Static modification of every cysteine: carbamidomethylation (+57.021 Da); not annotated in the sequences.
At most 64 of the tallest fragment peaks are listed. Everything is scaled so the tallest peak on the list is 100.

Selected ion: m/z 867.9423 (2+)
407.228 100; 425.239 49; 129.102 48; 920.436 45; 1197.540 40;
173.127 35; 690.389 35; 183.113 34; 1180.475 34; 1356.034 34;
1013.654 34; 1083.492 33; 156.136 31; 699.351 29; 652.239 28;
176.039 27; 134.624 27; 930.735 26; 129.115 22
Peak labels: 690.389 is y7, 920.436 is y9, 1083.492 is y10, 1197.540 is y11, 425.239 is b4, 129.102 is y1-H2O, 407.228 is b4-H2O
Top hit: (-17.03)-QILSLNYDDSTAAGRK
Probability: 90%
Mods: cyclisation to pyroglutamate on the N-terminus
Monoisotopic mass: 1733.8584 Da
Matched intensity: 49%
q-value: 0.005
Protein: WASH complex subunit 5 (WASHC5, Q12768)
Protein positions: 482-497

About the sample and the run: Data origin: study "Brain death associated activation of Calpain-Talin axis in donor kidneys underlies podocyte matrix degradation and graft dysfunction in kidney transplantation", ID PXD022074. The sample material stems from Homo sapiens. Sample details: run type: fraction series; material: kidney cortex biopsy, pooled; fraction: gel slice 06. Digestion enzyme: trypsin. Tandem mass spectra were obtained on Q Exactive HF.